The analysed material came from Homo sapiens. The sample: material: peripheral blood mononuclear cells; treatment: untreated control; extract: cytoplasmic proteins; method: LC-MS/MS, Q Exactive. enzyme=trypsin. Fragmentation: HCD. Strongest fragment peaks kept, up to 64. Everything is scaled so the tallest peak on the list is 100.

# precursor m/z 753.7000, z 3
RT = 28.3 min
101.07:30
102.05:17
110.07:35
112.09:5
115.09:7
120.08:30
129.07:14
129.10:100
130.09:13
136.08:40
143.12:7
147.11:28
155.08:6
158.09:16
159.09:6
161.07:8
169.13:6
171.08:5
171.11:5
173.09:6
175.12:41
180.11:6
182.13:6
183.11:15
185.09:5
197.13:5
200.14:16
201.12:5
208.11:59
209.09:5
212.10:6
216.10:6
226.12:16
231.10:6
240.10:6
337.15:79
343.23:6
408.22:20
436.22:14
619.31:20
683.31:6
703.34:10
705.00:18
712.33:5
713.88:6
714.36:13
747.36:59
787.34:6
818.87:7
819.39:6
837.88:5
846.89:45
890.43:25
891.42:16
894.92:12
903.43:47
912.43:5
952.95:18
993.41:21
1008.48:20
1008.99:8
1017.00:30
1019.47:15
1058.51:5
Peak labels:
y1 175.12
y6 619.31
y8 819.39
y9 890.43
y10 1019.47
y13^2 703.34
y16^2 846.89
y17^2 903.43
y18^2 952.95
y19^2 1017.00
y1-NH3 158.09
y16-H2O^2 837.88
y17-NH3^2 894.92
y19-NH3^2 1008.48
b2-H2O 209.09
b3-H2O 337.15
b4-H2O 436.22
b13-NH3^2 712.33
b14-H2O^2 747.36
a1 102.05
internal-AG 129.07
internal-LG-CO 143.12
internal-TA-H2O 155.08
internal-LG 171.11
internal-TA 173.09
internal-SQ 216.10
internal-PQ 226.12
internal-TE 231.10
imm. Q 101.07
imm. R-NH3 112.09
Best match: Q(+0.98)PQVLGTERTEEAAESQTAGR
Probability correct: 0.85
Runners-up: QPQ(+0.98)VLGTERTEEAAESQTAGR, probability 0.10
The doubt is over which residue is modified.
Chemical formula: C91H151N29O38
Calculated mass: 2258.0775 Da
Precursor error: +0.3 ppm
From protein: Apolipoprotein B receptor (APOBR, Q0VD83)
Residues: 427-447
Order not shown by the fragments: Q1-P2, G6-E8, R9-E11, A14-E15, S16-G20